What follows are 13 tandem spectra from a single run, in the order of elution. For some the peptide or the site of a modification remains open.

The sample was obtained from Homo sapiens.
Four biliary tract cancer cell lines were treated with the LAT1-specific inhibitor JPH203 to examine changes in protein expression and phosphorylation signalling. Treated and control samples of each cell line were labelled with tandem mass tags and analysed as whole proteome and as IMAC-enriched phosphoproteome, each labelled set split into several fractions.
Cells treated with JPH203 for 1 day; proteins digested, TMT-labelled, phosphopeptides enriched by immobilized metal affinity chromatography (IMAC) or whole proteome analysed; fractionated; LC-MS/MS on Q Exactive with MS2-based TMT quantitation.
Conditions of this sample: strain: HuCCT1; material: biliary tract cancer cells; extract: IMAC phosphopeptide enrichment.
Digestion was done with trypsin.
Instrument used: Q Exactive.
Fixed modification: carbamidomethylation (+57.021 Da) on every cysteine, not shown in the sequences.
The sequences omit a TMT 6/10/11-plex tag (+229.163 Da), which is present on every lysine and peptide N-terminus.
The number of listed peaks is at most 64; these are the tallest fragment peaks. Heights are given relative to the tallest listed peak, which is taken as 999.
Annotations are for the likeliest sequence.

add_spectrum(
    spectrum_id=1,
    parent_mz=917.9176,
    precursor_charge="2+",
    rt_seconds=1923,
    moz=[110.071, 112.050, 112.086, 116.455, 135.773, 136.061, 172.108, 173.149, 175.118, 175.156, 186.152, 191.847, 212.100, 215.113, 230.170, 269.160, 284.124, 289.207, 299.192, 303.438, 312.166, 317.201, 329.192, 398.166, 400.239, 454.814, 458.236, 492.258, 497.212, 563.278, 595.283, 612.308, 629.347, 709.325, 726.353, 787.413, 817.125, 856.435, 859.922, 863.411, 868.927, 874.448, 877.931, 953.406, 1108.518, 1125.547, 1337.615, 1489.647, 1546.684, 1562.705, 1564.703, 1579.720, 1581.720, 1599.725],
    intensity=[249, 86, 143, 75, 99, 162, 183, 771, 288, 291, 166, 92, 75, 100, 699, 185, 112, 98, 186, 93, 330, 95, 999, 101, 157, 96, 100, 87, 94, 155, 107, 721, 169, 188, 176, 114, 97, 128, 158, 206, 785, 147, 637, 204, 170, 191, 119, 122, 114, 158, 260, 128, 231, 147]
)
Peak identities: {"H immonium": 110.071, "R-17 immonium": 112.086, "y1": 175.118, "y2-17": 215.113, "whole tag": 230.170, "int(PGE)": 284.124, "a1": 289.207, "y3-17": 312.166, "b1": 317.201, "y3": 329.192, "int(NPGE)": 398.166, "b2-98": 400.239, "y4": 458.236, "b9-98^2": 563.278, "y6-17": 595.283, "y6": 612.308, "b4-98": 629.347, "y7": 726.353, "b6-98": 787.413, "y8": 863.411, "prec-98^2": 868.927, "b7-98": 874.448, "y11": 1108.518, "b9-98": 1125.547, "y13": 1337.615}
Proposed peptide: ST(+79.97)TQASSHNPGEPGR
Assignment confidence: favoured, 80%
Could also be: S(+79.97)TTQASSHNPGEPGR [outside chance, 15%]

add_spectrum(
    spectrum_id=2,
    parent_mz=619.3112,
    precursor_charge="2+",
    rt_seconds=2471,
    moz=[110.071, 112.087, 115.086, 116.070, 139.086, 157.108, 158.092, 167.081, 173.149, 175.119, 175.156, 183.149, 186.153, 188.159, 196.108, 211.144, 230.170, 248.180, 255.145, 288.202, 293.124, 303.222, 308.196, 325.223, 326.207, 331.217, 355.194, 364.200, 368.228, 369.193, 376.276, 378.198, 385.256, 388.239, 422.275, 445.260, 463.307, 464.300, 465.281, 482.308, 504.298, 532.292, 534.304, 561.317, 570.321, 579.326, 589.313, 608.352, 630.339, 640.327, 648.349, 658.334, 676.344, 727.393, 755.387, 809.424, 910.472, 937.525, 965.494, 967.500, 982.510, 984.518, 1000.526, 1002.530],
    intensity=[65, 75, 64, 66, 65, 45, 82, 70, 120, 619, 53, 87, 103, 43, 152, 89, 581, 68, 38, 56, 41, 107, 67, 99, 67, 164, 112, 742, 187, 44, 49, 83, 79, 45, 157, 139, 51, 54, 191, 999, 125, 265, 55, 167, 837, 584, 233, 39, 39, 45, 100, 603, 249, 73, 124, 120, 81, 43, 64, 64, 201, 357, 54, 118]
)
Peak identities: {"R-17 immonium": 112.087, "y1-18": 157.108, "y1-17": 158.092, "y1": 175.119, "int(PL-28)": 183.149, "int(PL)": 211.144, "whole tag": 230.170, "y2": 288.202, "a1": 303.222, "int(PPL)": 308.196, "b1": 331.217, "y3-17": 368.228, "y3": 385.256, "b2": 388.239, "b3": 445.260, "y4-18": 464.300, "y4-17": 465.281, "y4": 482.308, "a4": 504.298, "b4": 532.292, "a5": 561.317, "prec-98^2": 570.321, "b5": 589.313, "y6-98": 608.352, "b6-98": 658.334, "b7-98": 755.387, "y9-98": 809.424}
Proposed peptide: TGGSGS(+79.97)PPLR
Assignment confidence: secure, 99%
Modifications: phosphorylation on S6
Calculated monoisotopic mass: 1236.6067 Da
Precursor mass error: +1.0 ppm

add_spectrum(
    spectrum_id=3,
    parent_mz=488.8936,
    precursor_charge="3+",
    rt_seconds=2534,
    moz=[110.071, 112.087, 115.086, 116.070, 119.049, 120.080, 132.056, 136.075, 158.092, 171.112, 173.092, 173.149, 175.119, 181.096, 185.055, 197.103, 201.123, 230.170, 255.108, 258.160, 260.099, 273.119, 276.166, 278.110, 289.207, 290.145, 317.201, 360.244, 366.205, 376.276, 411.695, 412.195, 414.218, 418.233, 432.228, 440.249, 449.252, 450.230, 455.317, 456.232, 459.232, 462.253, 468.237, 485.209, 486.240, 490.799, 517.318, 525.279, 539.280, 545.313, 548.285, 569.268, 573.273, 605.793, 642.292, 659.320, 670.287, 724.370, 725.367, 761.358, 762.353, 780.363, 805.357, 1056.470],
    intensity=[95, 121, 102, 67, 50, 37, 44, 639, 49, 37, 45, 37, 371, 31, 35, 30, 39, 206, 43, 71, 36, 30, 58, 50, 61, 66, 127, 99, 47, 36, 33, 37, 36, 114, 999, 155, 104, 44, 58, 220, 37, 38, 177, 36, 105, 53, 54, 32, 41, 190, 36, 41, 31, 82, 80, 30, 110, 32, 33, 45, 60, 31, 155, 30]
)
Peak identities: {"R-17 immonium": 112.087, "Y immonium": 136.075, "y1-17": 158.092, "y1": 175.119, "whole tag": 230.170, "y2-17": 273.119, "a1": 289.207, "y2": 290.145, "b1": 317.201, "y7-98^2": 411.695, "b2-18": 414.218, "b2": 432.228, "prec-98^3": 456.232, "y8-98^2": 468.237, "y4-17": 486.240, "a3": 517.318, "b8-98^2": 539.280, "b3": 545.313, "y5-17": 573.273, "y6-98": 659.320}
Proposed peptide: SDLYS(+79.97)SGRDR
Assignment confidence: probable, 90%
Could also be: SDLYSS(+79.97)GRDR [outside chance, 10%]
Modifications: phosphorylation on S5
Calculated monoisotopic mass: 1463.6609 Da
Precursor mass error: -1.3 ppm

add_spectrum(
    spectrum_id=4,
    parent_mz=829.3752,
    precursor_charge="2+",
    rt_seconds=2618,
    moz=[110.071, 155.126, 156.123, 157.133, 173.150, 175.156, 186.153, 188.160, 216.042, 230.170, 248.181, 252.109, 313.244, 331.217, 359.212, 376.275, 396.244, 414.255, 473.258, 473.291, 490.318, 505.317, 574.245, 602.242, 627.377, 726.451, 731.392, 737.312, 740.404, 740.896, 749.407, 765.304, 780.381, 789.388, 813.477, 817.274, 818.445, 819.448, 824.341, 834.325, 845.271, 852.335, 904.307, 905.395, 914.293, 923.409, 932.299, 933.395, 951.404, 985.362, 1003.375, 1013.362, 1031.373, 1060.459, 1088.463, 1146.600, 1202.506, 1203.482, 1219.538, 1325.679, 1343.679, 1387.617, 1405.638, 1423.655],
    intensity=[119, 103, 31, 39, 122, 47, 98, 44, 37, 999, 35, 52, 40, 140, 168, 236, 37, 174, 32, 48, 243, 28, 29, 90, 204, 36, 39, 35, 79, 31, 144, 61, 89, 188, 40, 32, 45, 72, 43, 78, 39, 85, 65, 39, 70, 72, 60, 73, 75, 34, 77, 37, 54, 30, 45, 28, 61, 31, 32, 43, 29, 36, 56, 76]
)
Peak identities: {"H immonium": 110.071, "Y(ph) immonium": 216.042, "whole tag": 230.170, "a1": 331.217, "b1": 359.212, "y1": 376.275, "y2-17": 473.291, "y2": 490.318, "a2": 574.245, "b2": 602.242, "y3": 627.377, "y4": 726.451, "prec-98^2": 780.381, "y5": 813.477, "a3": 817.274, "b3": 845.271, "a4": 904.307, "b4-18": 914.293, "b4": 932.299, "a5": 1003.375, "b5-18": 1013.362, "b5": 1031.373}
Proposed peptide: EY(+79.97)Y(+79.97)SVHNK
Assignment confidence: uncertain, 55%
Could also be: EY(+79.97)YS(+79.97)VHNK [uncertain, 45%]

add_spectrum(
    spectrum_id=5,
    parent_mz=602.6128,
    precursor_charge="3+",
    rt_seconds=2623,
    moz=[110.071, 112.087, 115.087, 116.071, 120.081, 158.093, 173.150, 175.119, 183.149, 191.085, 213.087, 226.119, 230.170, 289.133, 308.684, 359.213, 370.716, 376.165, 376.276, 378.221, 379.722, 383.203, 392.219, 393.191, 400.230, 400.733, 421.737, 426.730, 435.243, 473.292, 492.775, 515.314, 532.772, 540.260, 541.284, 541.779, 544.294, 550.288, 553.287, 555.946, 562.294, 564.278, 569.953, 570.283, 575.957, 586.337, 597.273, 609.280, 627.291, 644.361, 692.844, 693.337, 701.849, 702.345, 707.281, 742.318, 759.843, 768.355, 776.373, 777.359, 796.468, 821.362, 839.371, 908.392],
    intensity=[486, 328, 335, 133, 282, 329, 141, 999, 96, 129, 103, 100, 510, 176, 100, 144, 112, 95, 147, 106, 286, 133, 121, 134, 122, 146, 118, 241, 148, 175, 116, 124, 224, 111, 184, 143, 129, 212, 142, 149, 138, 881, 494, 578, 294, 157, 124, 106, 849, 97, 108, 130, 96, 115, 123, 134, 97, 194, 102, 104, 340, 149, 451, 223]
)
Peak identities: {"R-17 immonium": 112.087, "F immonium": 120.081, "y1-17": 158.093, "y1": 175.119, "int(PD)": 213.087, "whole tag": 230.170, "y2-17": 289.133, "b1": 359.213, "y3-17": 376.165, "b4-17^2": 392.219, "y3": 393.191, "b4^2": 400.733, "b5-98^2": 435.243, "b2": 515.314, "y4": 540.260, "b7-98^2": 541.284, "prec-98^3": 569.953, "prec-98^3 M+1": 570.283, "y10-98^2": 597.273, "y5-18": 609.280, "y5": 627.291, "b3": 644.361, "b10-98^2": 701.849, "b10-98^2 M+1": 702.345, "y6": 742.318, "y7-18": 821.362, "y7": 839.371, "y8-98": 908.392}
Proposed peptide: ERERS(+79.97)PDSFSMR
Assignment confidence: secure, 99%
Modifications: phosphorylation on S5
Calculated monoisotopic mass: 1804.8130 Da
Precursor mass error: +2.0 ppm

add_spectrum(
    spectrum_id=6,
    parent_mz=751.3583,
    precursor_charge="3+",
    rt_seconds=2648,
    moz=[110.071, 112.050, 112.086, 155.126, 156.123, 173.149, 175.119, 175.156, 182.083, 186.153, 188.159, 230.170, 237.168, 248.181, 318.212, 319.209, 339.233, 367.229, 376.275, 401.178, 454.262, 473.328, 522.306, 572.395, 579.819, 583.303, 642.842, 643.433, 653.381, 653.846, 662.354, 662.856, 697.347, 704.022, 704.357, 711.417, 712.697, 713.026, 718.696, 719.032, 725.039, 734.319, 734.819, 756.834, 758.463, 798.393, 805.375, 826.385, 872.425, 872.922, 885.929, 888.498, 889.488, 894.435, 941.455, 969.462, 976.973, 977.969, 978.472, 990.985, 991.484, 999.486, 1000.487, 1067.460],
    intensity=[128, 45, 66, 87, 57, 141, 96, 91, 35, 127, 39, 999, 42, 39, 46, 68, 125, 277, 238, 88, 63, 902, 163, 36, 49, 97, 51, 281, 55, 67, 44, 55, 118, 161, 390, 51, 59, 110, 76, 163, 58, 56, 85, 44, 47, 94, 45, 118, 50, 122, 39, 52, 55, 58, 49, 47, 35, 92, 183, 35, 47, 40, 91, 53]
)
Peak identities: {"H immonium": 110.071, "R-17 immonium": 112.086, "whole tag": 230.170, "y2^2": 237.168, "a1": 339.233, "b1": 367.229, "y1": 376.275, "int(DRE)": 401.178, "b2": 454.262, "y2": 473.328, "y7^2": 522.306, "y8^2": 579.819, "b3": 583.303, "y4": 643.433, "b4": 697.347, "prec-98^3": 718.696, "prec-98^3 M+1": 719.032, "y5": 758.463, "a5": 798.393, "b5": 826.385, "y14-98^2": 894.435}
Proposed peptide: HSENETS(+79.97)DREDGLPK
Assignment confidence: uncertain, 50%
Could also be: HSENET(+79.97)SDREDGLPK [uncertain, 45%]

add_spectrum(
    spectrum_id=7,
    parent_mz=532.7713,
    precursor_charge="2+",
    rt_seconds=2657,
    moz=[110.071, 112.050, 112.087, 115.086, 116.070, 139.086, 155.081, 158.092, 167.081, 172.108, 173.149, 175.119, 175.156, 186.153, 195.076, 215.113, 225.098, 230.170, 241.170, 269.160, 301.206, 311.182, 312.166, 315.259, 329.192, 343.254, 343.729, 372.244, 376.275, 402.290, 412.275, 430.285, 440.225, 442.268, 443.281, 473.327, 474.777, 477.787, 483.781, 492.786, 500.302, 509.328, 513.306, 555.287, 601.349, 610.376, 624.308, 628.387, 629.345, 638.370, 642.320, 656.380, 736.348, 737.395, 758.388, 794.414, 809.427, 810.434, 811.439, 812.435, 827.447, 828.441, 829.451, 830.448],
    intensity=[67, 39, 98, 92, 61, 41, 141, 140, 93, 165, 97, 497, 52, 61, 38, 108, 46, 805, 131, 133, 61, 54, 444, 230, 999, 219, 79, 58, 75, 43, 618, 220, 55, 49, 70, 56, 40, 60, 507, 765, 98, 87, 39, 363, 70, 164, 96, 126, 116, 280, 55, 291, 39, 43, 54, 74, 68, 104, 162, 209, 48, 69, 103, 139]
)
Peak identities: {"R-17 immonium": 112.087, "int(PG)": 155.081, "y1-17": 158.092, "y1": 175.119, "y2-17": 215.113, "whole tag": 230.170, "y3-18": 311.182, "y3-17": 312.166, "a1": 315.259, "y3": 329.192, "b1": 343.254, "b2-98": 412.275, "y4-18": 440.225, "prec-98^2": 483.781, "b3-98": 509.328, "y5": 555.287, "y6-98": 624.308, "b4-98": 638.370, "b4": 736.348}
Proposed peptide: LS(+79.97)PEPGR
Assignment confidence: secure, 99%
Modifications: phosphorylation on S2
Calculated monoisotopic mass: 1063.5266 Da
Precursor mass error: +1.3 ppm

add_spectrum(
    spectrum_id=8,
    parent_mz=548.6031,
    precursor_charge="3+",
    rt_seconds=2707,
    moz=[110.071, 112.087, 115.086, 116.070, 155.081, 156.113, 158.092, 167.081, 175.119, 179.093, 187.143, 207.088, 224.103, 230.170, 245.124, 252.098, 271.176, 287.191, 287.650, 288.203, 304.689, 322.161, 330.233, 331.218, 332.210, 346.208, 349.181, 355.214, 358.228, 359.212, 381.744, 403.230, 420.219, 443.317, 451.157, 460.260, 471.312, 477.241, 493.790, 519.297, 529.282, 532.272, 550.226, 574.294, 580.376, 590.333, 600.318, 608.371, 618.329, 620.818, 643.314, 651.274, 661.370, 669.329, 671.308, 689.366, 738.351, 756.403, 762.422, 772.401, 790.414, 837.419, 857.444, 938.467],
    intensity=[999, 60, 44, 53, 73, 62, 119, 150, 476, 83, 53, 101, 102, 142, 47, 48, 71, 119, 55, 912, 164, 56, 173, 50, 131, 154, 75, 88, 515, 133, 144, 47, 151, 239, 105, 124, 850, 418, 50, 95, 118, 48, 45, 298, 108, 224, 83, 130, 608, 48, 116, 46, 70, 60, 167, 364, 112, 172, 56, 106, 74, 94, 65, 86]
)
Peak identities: {"R-17 immonium": 112.087, "y1-17": 158.092, "y1": 175.119, "whole tag": 230.170, "y2-17": 245.124, "y6^2": 287.650, "y7-98^2": 322.161, "a1": 331.218, "y3": 349.181, "b1": 359.212, "y4": 420.219, "b2": 460.260, "y5": 477.241, "a3": 519.297, "b3-18": 529.282, "y6": 574.294, "a4": 590.333, "b4-18": 600.318, "b4": 618.329, "y7-98": 643.314, "a5": 661.370, "b5": 689.366, "y8-98": 756.403, "a6": 762.422, "b6-18": 772.401, "b6": 790.414, "y9-98": 857.444}
Proposed peptide: ETSAATLS(+79.97)PGASSR
Assignment confidence: probable, 90%
Modifications: phosphorylation on S8
Calculated monoisotopic mass: 1642.7766 Da
Precursor mass error: +6.6 ppm

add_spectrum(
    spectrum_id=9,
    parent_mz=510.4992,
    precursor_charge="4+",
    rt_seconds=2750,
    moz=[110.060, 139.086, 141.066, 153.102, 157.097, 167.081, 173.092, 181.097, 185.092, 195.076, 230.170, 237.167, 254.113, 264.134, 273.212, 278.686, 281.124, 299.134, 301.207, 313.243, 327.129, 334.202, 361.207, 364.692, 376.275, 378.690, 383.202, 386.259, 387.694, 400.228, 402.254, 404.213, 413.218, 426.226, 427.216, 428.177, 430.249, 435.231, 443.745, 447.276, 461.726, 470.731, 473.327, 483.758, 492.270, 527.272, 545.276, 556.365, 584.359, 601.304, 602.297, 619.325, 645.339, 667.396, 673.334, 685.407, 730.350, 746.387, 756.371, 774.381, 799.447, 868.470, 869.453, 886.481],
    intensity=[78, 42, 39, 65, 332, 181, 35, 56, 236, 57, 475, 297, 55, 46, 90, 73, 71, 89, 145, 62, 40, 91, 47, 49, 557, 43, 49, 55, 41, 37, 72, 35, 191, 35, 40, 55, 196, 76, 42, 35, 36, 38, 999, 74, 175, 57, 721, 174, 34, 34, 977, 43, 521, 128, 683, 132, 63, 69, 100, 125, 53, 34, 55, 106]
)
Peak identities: {"int(PS-28)": 157.097, "int(PS-18)": 167.081, "int(AT)": 173.092, "int(PS)": 185.092, "whole tag": 230.170, "y2^2": 237.167, "a1": 273.212, "y3-98^2": 278.686, "int(PSN-18)": 281.124, "int(PSN)": 299.134, "b1": 301.207, "y1": 376.275, "y5-98^2": 400.228, "a2": 402.254, "int(PSNE)": 428.177, "b2": 430.249, "y6-98^2": 443.745, "y2": 473.327, "y7-98^2": 492.270, "b3": 545.276, "y3-98": 556.365, "b4": 602.297, "a5": 645.339, "b5": 673.334, "y4-98": 685.407, "a6": 746.387, "b6-18": 756.371, "b6": 774.381, "y5-98": 799.447, "y6-98": 886.481}
Proposed peptide: AEDGATPSPSNET(+79.97)PK
Assignment confidence: secure, 99%
Modifications: phosphorylation on T13
Calculated monoisotopic mass: 2037.9662 Da
Precursor mass error: +0.7 ppm

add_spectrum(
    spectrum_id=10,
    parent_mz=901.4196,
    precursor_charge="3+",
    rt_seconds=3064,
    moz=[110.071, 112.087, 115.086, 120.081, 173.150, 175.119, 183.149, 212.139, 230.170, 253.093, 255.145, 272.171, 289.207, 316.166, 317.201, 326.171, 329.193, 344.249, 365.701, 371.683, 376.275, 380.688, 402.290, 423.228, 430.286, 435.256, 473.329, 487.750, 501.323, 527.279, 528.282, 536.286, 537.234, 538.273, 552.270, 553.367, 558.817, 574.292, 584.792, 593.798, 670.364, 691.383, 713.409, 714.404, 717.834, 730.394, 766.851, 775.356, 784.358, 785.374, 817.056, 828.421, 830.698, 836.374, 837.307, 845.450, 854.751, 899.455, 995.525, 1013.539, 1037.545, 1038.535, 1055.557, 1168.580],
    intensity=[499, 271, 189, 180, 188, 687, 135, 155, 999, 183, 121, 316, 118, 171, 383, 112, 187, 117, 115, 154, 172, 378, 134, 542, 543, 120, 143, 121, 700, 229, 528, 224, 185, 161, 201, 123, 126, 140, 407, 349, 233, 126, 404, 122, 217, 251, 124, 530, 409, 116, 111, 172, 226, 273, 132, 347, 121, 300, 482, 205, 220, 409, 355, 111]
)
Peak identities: {"H immonium": 110.071, "R-17 immonium": 112.087, "y1": 175.119, "whole tag": 230.170, "int(HD)": 253.093, "y2-17": 255.145, "y2": 272.171, "a1": 289.207, "b1": 317.201, "int(DPL)": 326.171, "y6^2": 365.701, "a2": 402.290, "b2": 430.286, "b6^2": 435.256, "a3": 473.329, "b3": 501.323, "b8-98^2": 527.279, "y9^2": 528.282, "b9-98^2": 584.792, "y6": 730.394, "b12-98^2": 775.356, "y9-18": 1037.545, "y9-17": 1038.535, "y9": 1055.557, "b9-98": 1168.580}
Proposed peptide: SLAPDRS(+79.97)DDEHDPLDNTSRPR
Assignment confidence: secure, 99%
Modifications: phosphorylation on S7
Calculated monoisotopic mass: 2701.2296 Da
Precursor mass error: +2.7 ppm

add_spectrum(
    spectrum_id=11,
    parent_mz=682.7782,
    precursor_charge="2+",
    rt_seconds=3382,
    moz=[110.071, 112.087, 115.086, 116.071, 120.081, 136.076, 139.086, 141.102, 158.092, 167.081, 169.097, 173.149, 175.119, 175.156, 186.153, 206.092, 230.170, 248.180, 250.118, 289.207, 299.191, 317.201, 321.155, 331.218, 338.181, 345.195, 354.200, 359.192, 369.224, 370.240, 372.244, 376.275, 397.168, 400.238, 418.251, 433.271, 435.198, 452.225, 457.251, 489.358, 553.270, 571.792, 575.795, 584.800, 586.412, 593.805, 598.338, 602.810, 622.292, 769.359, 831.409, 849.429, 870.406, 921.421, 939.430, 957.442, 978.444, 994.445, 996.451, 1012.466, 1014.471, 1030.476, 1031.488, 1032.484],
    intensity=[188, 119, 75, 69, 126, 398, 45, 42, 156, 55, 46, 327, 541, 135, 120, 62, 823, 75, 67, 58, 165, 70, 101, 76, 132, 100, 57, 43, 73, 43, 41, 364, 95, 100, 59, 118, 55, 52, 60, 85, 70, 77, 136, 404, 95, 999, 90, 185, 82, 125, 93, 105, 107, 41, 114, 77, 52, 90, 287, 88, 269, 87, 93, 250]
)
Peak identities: {"R-17 immonium": 112.087, "F immonium": 120.081, "Y immonium": 136.076, "y1-17": 158.092, "y1": 175.119, "whole tag": 230.170, "y2-17": 321.155, "y2": 338.181, "b1": 397.168, "b2-98": 400.238, "y3-17": 435.198, "y3": 452.225, "y4": 553.270, "y5-98": 622.292, "y6-98": 769.359, "y7-98": 870.406}
Proposed peptide: S(+79.97)TFS(+79.97)TNYR
Assignment confidence: probable, 85%
Could also be: S(+79.97)TFST(+79.97)NYR [outside chance, 10%]
Modifications: phosphorylation on S1 and phosphorylation on S4
Calculated monoisotopic mass: 1363.5414 Da
Precursor mass error: +0.4 ppm

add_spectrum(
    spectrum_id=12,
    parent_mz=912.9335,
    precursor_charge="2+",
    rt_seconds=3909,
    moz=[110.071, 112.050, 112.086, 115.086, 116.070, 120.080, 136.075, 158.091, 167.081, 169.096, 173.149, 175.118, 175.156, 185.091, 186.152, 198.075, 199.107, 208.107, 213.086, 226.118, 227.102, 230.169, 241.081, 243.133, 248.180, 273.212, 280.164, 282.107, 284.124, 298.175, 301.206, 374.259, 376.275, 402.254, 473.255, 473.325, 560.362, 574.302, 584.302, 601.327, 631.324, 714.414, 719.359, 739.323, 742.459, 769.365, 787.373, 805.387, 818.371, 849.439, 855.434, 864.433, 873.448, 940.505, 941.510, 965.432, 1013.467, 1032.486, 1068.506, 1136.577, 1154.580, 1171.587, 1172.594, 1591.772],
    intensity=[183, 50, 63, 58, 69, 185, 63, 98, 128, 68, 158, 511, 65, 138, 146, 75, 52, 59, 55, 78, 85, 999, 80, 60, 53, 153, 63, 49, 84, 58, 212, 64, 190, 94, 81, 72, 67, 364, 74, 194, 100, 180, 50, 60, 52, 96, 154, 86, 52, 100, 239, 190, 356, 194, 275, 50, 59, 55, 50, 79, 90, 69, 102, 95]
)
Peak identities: {"R-17 immonium": 112.086, "y1-17": 158.091, "y1": 175.118, "whole tag": 230.169, "a1": 273.212, "int(LPS-18)": 280.164, "int(LPS)": 298.175, "b1": 301.206, "a2": 374.259, "b2": 402.254, "b4": 574.302, "y5-17": 584.302, "y5": 601.327, "b5": 631.324, "y6": 714.414, "b7-98": 787.373, "y8": 940.505, "b9-98": 1013.467}
Proposed peptide: ATGDGSS(+79.97)PELPSLER
Assignment confidence: favoured, 80%
Could also be: ATGDGS(+79.97)SPELPSLER [outside chance, 20%]

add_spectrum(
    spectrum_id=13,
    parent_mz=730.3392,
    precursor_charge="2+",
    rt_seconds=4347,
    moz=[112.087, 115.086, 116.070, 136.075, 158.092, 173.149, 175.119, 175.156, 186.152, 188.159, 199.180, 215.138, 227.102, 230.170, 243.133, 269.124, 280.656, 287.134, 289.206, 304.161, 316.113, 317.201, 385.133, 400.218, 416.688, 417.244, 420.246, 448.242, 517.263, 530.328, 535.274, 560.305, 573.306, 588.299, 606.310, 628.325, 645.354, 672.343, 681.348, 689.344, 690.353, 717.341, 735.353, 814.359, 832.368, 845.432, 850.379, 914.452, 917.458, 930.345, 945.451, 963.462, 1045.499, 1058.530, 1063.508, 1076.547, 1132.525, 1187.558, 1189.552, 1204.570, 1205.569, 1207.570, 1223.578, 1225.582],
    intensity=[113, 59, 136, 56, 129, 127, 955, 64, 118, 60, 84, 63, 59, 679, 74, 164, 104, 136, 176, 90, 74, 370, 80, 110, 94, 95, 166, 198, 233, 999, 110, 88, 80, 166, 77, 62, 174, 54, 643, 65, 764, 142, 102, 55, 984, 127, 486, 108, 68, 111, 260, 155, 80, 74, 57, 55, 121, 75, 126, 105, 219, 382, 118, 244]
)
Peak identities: {"R-17 immonium": 112.087, "y1-17": 158.092, "y1": 175.119, "int(LE-28)": 215.138, "whole tag": 230.170, "int(LE)": 243.133, "y2-17": 287.134, "a1": 289.206, "y2": 304.161, "int(AED)": 316.113, "b1": 317.201, "y3-17": 400.218, "y3": 417.244, "a2": 420.246, "b2": 448.242, "b3-98": 517.263, "y4": 530.328, "b4-98": 588.299, "y5-17": 628.325, "y5": 645.354, "prec-98^2": 681.348, "b5-98": 717.341, "b6-98": 832.368, "y7": 845.432, "y8-98": 914.452, "b6": 930.345, "b7-98": 945.451, "y9-98": 1045.499, "b8-98": 1058.530}
Proposed peptide: SMS(+79.97)AEDLLER
Assignment confidence: secure, 99%
Modifications: phosphorylation on S3
Calculated monoisotopic mass: 1458.6629 Da
Precursor mass error: +0.7 ppm